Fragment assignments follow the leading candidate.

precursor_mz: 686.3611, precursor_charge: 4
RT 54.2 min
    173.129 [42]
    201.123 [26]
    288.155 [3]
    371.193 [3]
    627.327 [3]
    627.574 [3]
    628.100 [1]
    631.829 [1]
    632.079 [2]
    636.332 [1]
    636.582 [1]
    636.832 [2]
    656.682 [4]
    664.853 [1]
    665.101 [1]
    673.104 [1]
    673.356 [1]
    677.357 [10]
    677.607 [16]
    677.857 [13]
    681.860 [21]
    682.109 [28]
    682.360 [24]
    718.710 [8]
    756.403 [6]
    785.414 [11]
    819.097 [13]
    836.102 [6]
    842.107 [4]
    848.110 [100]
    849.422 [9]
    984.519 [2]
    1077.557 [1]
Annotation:
mz,ion
173.13,a2
201.12,b2
288.16,b3
371.19,b4-H2O
636.33,y22++++
636.58,y22++++ M+1
636.83,y22++++ M+2
656.68,y17+++
681.86,precursor-H2O++++
682.11,precursor-NH3++++
682.36,precursor-NH3++++ M+1
718.71,y18+++
756.40,y19+++
785.41,y20+++
819.10,y21+++
848.11,y22+++
984.52,y17++
1077.56,y18++
Top candidate: SLSTSLWSLTHLTALHLNDNYLSR
Confidence in the match: high
Modifications: none; Theoretical neutral mass: 2741.4137 Da; Mass error: +0.6 ppm; Intensity explained: 80%; Cleavages seen: 6 of 23; Neutral mass: 2741.415 Da; Residues the ladder does not order: S1-L2, S8-R24

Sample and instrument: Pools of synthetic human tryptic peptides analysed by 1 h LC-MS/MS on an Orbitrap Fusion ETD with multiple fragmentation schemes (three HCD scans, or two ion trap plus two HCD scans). Conditions of this sample: run type: standard. Fragmentation used: HCD. Source: synthetic peptides.